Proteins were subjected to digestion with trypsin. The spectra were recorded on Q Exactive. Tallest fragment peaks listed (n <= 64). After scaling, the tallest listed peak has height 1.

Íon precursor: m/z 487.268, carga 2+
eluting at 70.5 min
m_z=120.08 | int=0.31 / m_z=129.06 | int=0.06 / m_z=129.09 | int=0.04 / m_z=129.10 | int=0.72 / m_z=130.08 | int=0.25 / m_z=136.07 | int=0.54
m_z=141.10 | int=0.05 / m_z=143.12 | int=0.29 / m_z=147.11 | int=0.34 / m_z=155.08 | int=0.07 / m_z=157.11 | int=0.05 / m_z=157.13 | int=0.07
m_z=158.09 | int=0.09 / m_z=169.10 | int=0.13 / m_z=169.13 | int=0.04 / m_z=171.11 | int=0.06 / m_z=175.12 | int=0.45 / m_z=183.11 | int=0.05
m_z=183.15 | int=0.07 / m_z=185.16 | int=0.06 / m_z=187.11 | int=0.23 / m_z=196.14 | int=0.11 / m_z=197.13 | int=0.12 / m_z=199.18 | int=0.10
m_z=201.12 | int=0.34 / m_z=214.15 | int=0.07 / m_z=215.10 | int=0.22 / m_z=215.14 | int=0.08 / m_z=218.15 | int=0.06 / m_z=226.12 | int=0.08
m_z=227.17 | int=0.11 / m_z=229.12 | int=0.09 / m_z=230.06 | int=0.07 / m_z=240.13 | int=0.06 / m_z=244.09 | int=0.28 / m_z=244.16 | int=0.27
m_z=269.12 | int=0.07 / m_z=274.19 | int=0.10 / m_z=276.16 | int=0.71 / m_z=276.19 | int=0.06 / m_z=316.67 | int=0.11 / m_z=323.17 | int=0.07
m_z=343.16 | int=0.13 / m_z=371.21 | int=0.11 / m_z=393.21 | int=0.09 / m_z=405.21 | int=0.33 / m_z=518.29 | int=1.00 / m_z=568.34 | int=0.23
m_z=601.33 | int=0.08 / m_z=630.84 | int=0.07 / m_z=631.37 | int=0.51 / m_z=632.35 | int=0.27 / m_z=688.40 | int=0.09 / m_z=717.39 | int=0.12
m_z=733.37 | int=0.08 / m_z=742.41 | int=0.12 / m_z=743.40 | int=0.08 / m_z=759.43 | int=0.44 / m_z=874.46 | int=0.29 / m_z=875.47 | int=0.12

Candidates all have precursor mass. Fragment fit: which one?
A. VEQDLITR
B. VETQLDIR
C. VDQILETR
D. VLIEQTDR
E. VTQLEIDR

VDQILETR, candidate C. b and y ions matched in the spectrum: 4 for A, 3 for B, 9 for C, 2 for D and 3 for E.

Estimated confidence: 99%
Assigned peaks:
157.11: y1-H2O
158.09: y1-NH3
175.12: y1
187.11: a2
199.18: internal IL-CO
215.10: b2
227.17: internal IL
244.09: internal DQ
276.16: y2
343.16: b3
371.21: y6-H2O++
405.21: y3
518.29: y4
631.37: y5
742.41: y6-NH3
759.43: y6
874.46: y7